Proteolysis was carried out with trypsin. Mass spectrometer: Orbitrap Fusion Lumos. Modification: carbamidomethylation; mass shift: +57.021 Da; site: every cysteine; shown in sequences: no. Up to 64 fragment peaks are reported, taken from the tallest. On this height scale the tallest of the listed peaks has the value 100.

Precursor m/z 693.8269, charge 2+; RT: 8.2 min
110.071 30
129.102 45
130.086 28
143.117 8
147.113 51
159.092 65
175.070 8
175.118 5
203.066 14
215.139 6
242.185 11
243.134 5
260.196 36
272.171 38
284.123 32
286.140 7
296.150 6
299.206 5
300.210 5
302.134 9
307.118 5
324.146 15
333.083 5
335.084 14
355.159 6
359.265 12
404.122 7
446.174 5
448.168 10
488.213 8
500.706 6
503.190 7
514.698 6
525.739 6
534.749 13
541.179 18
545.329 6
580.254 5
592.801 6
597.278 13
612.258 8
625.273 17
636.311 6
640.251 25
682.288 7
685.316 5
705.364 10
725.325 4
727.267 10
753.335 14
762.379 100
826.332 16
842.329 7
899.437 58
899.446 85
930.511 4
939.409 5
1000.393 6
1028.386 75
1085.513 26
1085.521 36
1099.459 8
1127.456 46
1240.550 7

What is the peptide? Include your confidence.
DSVWHGCGEVLK (0.99)

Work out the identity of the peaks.
147.113 = y1+; 260.196 = y2+; 359.265 = y3+; 545.329 = y5+; 705.364 = y6+; 762.379 = y7+; 899.437 = y8+; 1085.521 = y9+; 592.801 = y10++; 636.311 = y11++; 203.066 = b2+; 302.134 = b3+; 488.213 = b4+; 625.273 = b5+; 682.288 = b6+; 842.329 = b7+; 1028.386 = b9+; 514.698 = b9++; 1127.456 = b10+; 1240.550 = b11+; 129.102 = y1-H2O+; 130.086 = y1-NH3+; 242.185 = y2-H2O+; 534.749 = y9-NH3++; 284.123 = b3-H2O+; 175.070 = a2+; 597.278 = a5+; 1000.393 = a9+; 1099.459 = a10+; 685.316 = p-NH3++; 286.140 = internal GEV; 296.150 = internal WH-CO; 324.146 = internal WH; 404.122 = internal GCGE; 110.071 = imm H; 159.092 = imm W

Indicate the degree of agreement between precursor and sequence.
Error in ppm: -0.4 (calculated m/z 693.8272).